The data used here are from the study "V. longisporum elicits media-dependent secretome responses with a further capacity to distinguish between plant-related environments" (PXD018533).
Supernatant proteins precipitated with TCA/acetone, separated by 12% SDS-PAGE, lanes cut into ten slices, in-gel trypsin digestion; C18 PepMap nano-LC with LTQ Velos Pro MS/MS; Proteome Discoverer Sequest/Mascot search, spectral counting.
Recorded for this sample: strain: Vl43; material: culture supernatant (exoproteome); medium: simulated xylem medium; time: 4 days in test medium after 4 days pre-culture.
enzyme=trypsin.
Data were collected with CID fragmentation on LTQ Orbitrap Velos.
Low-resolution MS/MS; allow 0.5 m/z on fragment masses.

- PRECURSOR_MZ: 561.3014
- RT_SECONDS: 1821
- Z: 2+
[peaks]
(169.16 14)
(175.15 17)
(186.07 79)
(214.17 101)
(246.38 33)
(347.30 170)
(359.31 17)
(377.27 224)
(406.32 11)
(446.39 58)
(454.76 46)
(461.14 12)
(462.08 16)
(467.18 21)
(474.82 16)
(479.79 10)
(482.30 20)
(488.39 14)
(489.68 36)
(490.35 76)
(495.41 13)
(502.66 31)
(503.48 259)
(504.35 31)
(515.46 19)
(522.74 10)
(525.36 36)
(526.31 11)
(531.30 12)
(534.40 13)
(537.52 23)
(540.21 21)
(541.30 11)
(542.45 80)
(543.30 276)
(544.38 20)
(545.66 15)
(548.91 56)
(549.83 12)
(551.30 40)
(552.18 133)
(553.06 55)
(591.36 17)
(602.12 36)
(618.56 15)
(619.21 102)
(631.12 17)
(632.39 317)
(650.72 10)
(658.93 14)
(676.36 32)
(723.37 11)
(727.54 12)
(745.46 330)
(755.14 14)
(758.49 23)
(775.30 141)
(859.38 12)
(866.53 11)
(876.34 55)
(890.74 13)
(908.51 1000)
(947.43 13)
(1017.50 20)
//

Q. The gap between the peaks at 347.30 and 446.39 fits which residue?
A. The gap amounts to 99.09; the matching residue is valine (V) at residue mass 99.07.

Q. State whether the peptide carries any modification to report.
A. Nope.

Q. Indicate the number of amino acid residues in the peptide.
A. The peptide has 10 residues.

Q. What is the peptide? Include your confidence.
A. NVYIEGVTAR (99%)

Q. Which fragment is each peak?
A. a2 186.07, b2 214.17, y2 246.38, y3 347.30, b3 377.27, y4 446.39, y8²⁺ 454.76, b4 490.35, y5 503.48, parent-H2O²⁺ 552.18, b5 619.21, y6 632.39, b6 676.36, y7 745.46, b7-NH3 758.49, b7 775.30, y8 908.51

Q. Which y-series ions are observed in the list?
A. y2, y3, y4, y5, y6, y7 and y8.

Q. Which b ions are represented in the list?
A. b2, b3, b4, b5, b6 and b7.